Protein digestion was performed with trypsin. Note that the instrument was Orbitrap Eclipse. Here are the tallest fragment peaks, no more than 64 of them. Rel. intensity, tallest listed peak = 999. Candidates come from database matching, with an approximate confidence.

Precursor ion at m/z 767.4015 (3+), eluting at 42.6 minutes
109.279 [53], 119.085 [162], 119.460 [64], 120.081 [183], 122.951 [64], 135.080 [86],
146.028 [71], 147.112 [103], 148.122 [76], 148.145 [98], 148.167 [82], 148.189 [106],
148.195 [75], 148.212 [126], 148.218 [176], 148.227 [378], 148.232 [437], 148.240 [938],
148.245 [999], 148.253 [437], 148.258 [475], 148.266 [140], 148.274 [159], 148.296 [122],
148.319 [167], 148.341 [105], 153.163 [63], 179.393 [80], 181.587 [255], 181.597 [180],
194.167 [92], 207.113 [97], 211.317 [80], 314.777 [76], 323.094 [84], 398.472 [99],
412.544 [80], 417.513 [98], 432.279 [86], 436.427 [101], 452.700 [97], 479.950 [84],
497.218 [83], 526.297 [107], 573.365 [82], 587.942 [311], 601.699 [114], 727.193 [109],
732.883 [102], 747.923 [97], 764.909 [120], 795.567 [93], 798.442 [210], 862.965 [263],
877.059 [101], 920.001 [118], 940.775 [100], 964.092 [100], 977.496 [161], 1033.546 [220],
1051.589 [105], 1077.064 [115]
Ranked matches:
  FSGGNLETLSDKPGNPVQQALK | probable, 90%
Modifications: none
Calculated monoisotopic mass: 2299.1808 Da
Intensity explained: 15%
Observed mass: 2299.183 Da
Peak assignments: F immonium at 120.081 | y1 at 147.112 | a2 at 207.113 | y10++ at 526.297 | y14++ at 747.923 | y15++ at 798.442 | y16++ at 862.965 | y20++ at 1033.546 | y10 at 1051.589 | y21++ at 1077.064